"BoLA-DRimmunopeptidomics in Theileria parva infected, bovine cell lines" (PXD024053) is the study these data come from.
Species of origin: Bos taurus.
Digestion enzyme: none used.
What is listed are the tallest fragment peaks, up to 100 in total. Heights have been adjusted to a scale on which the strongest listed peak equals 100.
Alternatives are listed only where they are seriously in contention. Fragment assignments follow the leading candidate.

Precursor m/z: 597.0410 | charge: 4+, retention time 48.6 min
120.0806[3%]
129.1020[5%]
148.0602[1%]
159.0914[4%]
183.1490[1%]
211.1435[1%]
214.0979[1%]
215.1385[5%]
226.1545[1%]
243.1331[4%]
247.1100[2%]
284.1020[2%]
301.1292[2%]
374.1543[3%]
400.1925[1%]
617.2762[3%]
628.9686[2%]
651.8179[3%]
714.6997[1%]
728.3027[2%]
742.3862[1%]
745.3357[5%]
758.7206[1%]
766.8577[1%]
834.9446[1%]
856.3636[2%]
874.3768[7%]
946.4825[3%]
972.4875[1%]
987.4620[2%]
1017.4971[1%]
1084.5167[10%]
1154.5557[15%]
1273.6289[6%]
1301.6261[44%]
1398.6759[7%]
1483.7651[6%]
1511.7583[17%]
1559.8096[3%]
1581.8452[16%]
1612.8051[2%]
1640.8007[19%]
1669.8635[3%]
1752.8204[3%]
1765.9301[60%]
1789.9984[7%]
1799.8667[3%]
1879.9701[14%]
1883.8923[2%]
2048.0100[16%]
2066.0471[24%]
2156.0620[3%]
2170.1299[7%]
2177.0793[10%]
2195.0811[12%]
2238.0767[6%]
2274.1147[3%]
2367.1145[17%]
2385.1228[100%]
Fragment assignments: Imm-F = 120.0806, y1 = 148.0602, Imm-W = 159.0914, y3 = 374.1543, b4 = 400.1925, y5 = 617.2762, y6-NH3 = 728.3027, y6 = 745.3357, y7-H2O = 856.3636, y7 = 874.3768, y8 = 987.4620, b9 = 1017.4971, y9 = 1084.5167, b10 = 1154.5557, a11 = 1273.6289, b11 = 1301.6261, b12 = 1398.6759, a13 = 1483.7651, b13 = 1511.7583, a14 = 1612.8051, b14 = 1640.8007, y15 = 1799.8667, b16 = 1883.8923, b19 = 2238.0767, precursor = 2385.1228
Candidate: RDGAWGAFRHFPLEQDKPEE (prob. 0.99)
PTMs: none | Formula: C107H153N31O32 | Calculated monoisotopic mass: 2384.1298 Da | Error: +2.1 ppm | Matched intensity: 53% | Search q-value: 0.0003 | Organism: Bos taurus